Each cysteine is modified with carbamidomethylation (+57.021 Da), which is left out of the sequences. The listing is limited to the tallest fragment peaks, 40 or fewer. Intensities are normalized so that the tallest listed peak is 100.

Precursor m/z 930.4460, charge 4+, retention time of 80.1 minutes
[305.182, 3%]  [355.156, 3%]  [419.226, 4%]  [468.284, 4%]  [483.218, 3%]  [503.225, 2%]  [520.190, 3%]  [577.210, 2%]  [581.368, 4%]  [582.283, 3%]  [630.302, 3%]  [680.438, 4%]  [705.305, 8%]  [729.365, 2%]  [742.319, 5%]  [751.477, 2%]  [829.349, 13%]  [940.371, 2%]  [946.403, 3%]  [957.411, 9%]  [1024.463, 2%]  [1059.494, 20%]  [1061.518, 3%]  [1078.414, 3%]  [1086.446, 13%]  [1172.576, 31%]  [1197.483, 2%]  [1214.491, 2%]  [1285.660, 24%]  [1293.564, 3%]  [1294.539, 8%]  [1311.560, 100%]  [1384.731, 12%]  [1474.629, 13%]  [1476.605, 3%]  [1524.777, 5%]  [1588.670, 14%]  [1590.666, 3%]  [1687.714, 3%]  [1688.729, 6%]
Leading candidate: AMMDAGKPGSIILVASMSGTIVNYPQEQSCYNASK [secure]
Theoretical neutral mass: 3717.7511 Da; Precursor mass error: +1.0 ppm; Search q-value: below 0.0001
Fragment ions: y11 (1311.560); b12 (1172.576); b13 (1285.660); b11 (1059.494); y13 (1588.670); y7 (829.349); y12 (1474.629); y9 (1086.446); b14 (1384.731); y8 (957.411); b7 (705.305); y11-NH3 (1294.539); y14 13C (1688.729); y6 (742.319); b16-H2O (1524.777); int(PGSIIL) (581.368); y4 (419.226); int(PGSII) (468.284); y14 (1687.714); y3 (305.182); b10 (946.403); int(PQEQ) (483.218); b5 (520.190); y5 (582.283); y11-H2O (1293.564); y8-NH3 (940.371); int(NYPQ) (503.225); b6 (577.210); y10-NH3 (1197.483)

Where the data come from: The sample was obtained from Sordaria macrospora. Recorded for this sample: strain: R19027 (wild type); genotype: wild type; genome: PRJNA391581; material: mycelium; time: 7 days; medium: BMM liquid medium; method: trypsin digestion, pH 8. The protease used was trypsin.